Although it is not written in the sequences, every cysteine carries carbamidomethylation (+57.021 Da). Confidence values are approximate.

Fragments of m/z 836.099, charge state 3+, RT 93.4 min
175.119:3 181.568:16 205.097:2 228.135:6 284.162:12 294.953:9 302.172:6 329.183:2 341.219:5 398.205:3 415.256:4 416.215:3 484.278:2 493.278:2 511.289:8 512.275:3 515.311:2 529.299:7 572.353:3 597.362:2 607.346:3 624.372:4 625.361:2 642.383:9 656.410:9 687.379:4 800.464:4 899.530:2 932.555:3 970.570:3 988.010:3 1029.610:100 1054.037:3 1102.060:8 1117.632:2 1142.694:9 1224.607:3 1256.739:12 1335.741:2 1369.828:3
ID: FGVPMGYGGPHAAFFAVIDK[Acetyl]LNR
Confidence in the match: 0.90
Modifications: acetylation on K20
Formula: C118H172N30O29S
Theoretical neutral mass: 2505.2627 Da
Explained intensity: 12%
Organism: Saccharomyces cerevisiae
Identified fragments:
| m/z | ion |
|---|---|
| 175.119 | y1 |
| 205.097 | b2 |
| 572.353 | y4 |
| 687.379 | y5 |
| 800.464 | y6 |
| 899.530 | y7 |
| 970.570 | y8 |
| 988.010 | y18^2 |
| 1102.060 | y20^2 |
| 1117.632 | y9 |
| 1335.741 | y11 |

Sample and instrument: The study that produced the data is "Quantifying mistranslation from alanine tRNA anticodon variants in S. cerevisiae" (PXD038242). organism=Saccharomyces cerevisiae. Conditions of this sample: material: cells; medium: medium lacking leucine and uracil. Proteins were subjected to digestion with trypsin. Instrument: Orbitrap Eclipse; fragmentation: HCD.